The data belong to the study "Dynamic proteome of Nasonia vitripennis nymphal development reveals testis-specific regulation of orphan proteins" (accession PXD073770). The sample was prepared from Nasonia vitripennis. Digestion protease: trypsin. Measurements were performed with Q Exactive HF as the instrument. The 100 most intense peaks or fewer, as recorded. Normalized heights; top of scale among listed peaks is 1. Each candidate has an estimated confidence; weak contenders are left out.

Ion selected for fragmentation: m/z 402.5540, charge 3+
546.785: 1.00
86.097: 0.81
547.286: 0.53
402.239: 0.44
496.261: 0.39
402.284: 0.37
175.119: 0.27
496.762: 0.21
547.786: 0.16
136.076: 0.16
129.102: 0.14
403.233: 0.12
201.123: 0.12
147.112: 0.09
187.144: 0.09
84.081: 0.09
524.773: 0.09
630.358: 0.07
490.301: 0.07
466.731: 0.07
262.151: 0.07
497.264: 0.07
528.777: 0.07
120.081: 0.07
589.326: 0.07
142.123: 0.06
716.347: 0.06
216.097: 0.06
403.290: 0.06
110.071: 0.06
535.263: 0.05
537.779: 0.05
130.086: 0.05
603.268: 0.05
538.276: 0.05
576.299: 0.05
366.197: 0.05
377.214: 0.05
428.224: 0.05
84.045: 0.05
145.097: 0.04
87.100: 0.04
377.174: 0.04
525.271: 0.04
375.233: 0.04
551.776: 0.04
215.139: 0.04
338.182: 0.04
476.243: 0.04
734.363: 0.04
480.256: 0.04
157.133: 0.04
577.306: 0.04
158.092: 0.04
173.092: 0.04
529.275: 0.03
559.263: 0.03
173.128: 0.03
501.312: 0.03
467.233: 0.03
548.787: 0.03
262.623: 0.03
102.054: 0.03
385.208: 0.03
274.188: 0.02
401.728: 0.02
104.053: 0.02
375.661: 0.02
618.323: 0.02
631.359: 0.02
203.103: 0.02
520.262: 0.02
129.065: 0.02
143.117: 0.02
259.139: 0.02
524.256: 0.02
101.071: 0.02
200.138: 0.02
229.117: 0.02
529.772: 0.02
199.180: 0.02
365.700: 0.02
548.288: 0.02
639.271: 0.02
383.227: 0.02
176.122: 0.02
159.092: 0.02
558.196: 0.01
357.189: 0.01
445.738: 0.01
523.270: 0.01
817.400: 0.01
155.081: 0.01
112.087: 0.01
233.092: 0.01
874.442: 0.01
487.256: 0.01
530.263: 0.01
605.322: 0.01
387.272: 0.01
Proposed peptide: ITTREDITTR
Match probability: 0.99
Elemental formula: C49H88N16O19
Share of listed intensity explained: 54%
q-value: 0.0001
Protein match: Drebrin-like protein (100121121, A0A7M7G634)
Residues: 222-231
Measured neutral mass: 1204.640 Da
Peak assignments: imm(E-18) = 84.045, imm(L/I) = 86.097, imm(L/I) isotope = 87.100, imm(E) = 102.054, imm(R-17) = 112.087, y1-17 = 158.092, y1 = 175.119, y1 isotope = 176.122, a2 = 187.144, int. DI-28 = 201.123, int. TT = 203.103, b2 = 215.139, int. DI = 229.117, y2-17 = 259.139, y3 = 377.214, y7^2+ = 445.738, y8-18^2+ = 487.256, y4 = 490.301, y8^2+ = 496.261, y8^2+ isotope = 496.762, y8^2+ 2nd isotope = 497.264, y9-18^2+ = 537.779, y9-18^2+ isotope = 538.276, y9^2+ = 546.785, y9^2+ isotope = 547.286, y9^2+ 2nd isotope = 547.786, y9^2+ 3rd isotope = 548.288, y5 = 605.322, y6 = 734.363